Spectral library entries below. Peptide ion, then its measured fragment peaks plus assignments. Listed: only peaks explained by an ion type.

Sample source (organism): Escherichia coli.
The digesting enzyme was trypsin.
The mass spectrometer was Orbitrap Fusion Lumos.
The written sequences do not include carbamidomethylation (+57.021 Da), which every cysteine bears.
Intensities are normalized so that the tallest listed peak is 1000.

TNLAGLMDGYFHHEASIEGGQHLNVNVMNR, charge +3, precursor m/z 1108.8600
175.119|100 = y1
216.098|1000 = b2
242.150|122 = internal-LAG
329.183|420 = b3
420.203|78 = y3
457.241|89 = b5
548.789|115 = y9++
553.299|121 = b6-NH3
633.314|313 = y5
669.839|99 = y12++
732.383|150 = y6
846.426|390 = y7
934.456|114 = y17++
959.510|367 = y8
1096.567|235 = y9
1255.094|246 = y22++
1338.666|244 = y12
1378.133|110 = y24++
1378.629|320 = y24++ isotope
1467.713|209 = y13
1738.869|152 = y16
1739.865|191 = y16 isotope
P(correct): 0.99

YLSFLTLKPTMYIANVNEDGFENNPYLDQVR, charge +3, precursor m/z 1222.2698
175.119|244 = y1
249.160|464 = a2
274.188|112 = y2
277.155|379 = b2
348.192|163 = internal-LSF
364.187|78 = b3
402.246|430 = y3
517.273|378 = y4
630.358|282 = y5
725.390|108 = b6
838.471|85 = b7
890.473|1000 = y7
1004.516|264 = y8
1118.560|428 = y9
1247.602|275 = y10
1295.709|145 = b11
1451.695|318 = y12
1458.767|118 = b12
1459.776|164 = b12 isotope
1566.722|214 = y13
1809.803|160 = y15
P(correct): 0.99